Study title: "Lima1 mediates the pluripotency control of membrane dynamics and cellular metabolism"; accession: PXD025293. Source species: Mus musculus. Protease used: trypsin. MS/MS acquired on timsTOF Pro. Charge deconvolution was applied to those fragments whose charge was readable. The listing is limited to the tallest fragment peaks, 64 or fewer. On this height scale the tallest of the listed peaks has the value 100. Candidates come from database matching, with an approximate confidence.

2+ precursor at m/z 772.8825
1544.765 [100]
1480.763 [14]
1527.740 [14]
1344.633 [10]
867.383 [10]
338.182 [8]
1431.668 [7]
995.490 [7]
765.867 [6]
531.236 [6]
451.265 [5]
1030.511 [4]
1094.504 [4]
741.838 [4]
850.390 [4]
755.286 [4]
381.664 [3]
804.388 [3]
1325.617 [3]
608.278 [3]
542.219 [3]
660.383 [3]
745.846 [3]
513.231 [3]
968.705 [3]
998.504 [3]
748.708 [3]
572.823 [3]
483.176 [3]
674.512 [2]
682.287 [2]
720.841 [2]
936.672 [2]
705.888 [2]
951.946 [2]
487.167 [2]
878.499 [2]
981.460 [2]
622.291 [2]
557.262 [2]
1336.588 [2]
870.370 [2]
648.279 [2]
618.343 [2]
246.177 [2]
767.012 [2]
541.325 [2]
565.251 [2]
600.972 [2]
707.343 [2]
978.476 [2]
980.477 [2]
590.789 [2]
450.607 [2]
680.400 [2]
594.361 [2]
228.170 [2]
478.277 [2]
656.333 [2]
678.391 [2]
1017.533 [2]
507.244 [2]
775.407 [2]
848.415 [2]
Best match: LSHLNLC[+57.0215]VTNAM[+15.9949]R, confident, 99%
Modified residues: carbamidomethylation on C7 and oxidation on M12
Calculated monoisotopic mass: 1543.7599 Da
Matched intensity: 52%
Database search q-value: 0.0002
From protein: Chitobiosyldiphosphodolichol beta-mannosyltransferase (Alg1, Q921Q3)
Species: Mus musculus
Precursor neutral mass: 1543.750 Da
Residues the ladder does not order: N10-R13
Assigned peaks:
1544.765 [100] "precursor"
1480.763 [14] "?"
1527.740 [14] "?"
1344.633 [10] "y11"
867.383 [10] "y7"
338.182 [8] "b3"
1431.668 [7] "y12"
995.490 [7] "?"
765.867 [6] "?"
531.236 [6] "?"
451.265 [5] "b4"
1030.511 [4] "y9-CH4SO"
1094.504 [4] "y9"
741.838 [4] "?"
850.390 [4] "?"
755.286 [4] "?"
381.664 [3] "?"
804.388 [3] "?"
1325.617 [3] "?"
608.278 [3] "y5"
542.219 [3] "?"
660.383 [3] "b6-H2O"
745.846 [3] "?"
513.231 [3] "?"
968.705 [3] "?"
998.504 [3] "?"
748.708 [3] "?"
572.823 [3] "?"
483.176 [3] "?"
674.512 [2] "?"
682.287 [2] "?"
720.841 [2] "?"
936.672 [2] "?"
705.888 [2] "?"
951.946 [2] "?"
487.167 [2] "?"
878.499 [2] "?"
981.460 [2] "?"
622.291 [2] "?"
557.262 [2] "?"
1336.588 [2] "?"
870.370 [2] "?"
648.279 [2] "?"
618.343 [2] "?"
246.177 [2] "?"
767.012 [2] "?"
541.325 [2] "?"
565.251 [2] "?"
600.972 [2] "?"
707.343 [2] "y6"
978.476 [2] "?"
980.477 [2] "y8"
590.789 [2] "?"
450.607 [2] "?"
680.400 [2] "?"
594.361 [2] "?"
228.170 [2] "?"
478.277 [2] "?"
656.333 [2] "?"
678.391 [2] "b6"
1017.533 [2] "?"
507.244 [2] "y4"
775.407 [2] "?"
848.415 [2] "?"